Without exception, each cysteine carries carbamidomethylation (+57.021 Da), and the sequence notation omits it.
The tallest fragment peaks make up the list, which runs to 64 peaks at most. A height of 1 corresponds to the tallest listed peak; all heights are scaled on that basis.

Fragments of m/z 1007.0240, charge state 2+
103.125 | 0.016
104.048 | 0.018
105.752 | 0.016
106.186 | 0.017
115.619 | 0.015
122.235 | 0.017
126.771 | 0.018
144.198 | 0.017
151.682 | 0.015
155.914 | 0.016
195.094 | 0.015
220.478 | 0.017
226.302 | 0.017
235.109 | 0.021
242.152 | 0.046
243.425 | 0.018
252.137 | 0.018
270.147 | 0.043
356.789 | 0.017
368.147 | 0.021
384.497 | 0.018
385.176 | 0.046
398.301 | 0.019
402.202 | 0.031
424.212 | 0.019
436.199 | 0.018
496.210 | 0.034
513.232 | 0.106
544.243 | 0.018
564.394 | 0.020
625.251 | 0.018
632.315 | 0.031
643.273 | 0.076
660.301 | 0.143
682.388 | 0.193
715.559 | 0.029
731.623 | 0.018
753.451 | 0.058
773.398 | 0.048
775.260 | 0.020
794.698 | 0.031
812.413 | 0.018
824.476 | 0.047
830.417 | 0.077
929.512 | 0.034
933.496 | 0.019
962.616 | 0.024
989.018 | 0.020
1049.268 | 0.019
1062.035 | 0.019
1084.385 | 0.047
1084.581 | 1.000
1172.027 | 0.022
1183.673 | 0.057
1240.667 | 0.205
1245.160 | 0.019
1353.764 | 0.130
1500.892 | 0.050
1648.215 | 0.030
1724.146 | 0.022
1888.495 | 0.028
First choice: (+42.01)-QVDQFLGVPYAAPPLAER
Posterior probability: 99%
Molecular formula: C93H141N23O27; Precursor mass error: -1.6 ppm; Source protein: Thyroglobulin (TG, P01266); Order taken from the database: Q1-V2, P9-Y10, P13-R18
Peak assignments:
ion	m/z
int. YA	235.109
a2	242.152
b2-H2O	252.137
b2	270.147
b3-NH3	368.147
b3	385.176
b4-NH3	496.210
b4	513.232
b5-NH3	643.273
b5	660.301
y6	682.388
b6	773.398
b7-H2O	812.413
y8	824.476
b7	830.417
y10	1084.581
y11	1183.673
y12	1240.667
y13	1353.764

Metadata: The sample originates from Homo sapiens. The peptides result from digestion with trypsin. The peptide ions were fragmented by HCD.